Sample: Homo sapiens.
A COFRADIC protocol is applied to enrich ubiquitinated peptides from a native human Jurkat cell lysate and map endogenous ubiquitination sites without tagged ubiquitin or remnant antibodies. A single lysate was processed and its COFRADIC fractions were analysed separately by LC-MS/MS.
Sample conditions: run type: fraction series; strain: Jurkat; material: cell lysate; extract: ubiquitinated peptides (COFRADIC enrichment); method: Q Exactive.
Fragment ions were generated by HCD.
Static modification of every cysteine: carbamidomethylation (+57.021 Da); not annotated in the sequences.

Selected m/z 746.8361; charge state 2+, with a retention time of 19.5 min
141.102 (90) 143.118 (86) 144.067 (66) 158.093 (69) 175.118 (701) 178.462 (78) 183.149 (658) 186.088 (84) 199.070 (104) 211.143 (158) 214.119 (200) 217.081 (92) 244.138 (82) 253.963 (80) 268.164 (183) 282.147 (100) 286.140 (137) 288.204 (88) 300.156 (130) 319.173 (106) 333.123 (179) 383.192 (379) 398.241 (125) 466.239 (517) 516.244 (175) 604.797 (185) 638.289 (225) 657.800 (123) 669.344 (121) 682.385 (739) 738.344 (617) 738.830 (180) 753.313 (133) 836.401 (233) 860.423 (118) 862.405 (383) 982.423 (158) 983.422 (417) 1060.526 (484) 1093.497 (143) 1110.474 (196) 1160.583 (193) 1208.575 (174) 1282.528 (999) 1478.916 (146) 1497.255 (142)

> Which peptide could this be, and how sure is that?
#1 PLGDQTQDGDFGSR 0.99

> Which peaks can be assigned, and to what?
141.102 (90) [none] 143.118 (86) [none] 144.067 (66) [none] 158.093 (69) [y1-NH3] 175.118 (701) [y1] 178.462 (78) [none] 183.149 (658) [a2] 186.088 (84) [none] 199.070 (104) [none] 211.143 (158) [b2] 214.119 (200) [none] 217.081 (92) [none] 244.138 (82) [y2-H2O] 253.963 (80) [none] 268.164 (183) [b3] 282.147 (100) [none] 286.140 (137) [int(LGD)] 288.204 (88) [none] 300.156 (130) [none] 319.173 (106) [y3] 333.123 (179) [none] 383.192 (379) [b4] 398.241 (125) [none] 466.239 (517) [y4] 516.244 (175) [none] 604.797 (185) [none] 638.289 (225) [y6] 657.800 (123) [none] 669.344 (121) [none] 682.385 (739) [none] 738.344 (617) [none] 738.830 (180) [none] 753.313 (133) [y7] 836.401 (233) [none] 860.423 (118) [none] 862.405 (383) [none] 982.423 (158) [y9] 983.422 (417) [none] 1060.526 (484) [none] 1093.497 (143) [none] 1110.474 (196) [y10] 1160.583 (193) [none] 1208.575 (174) [none] 1282.528 (999) [y12] 1478.916 (146) [none] 1497.255 (142) [none]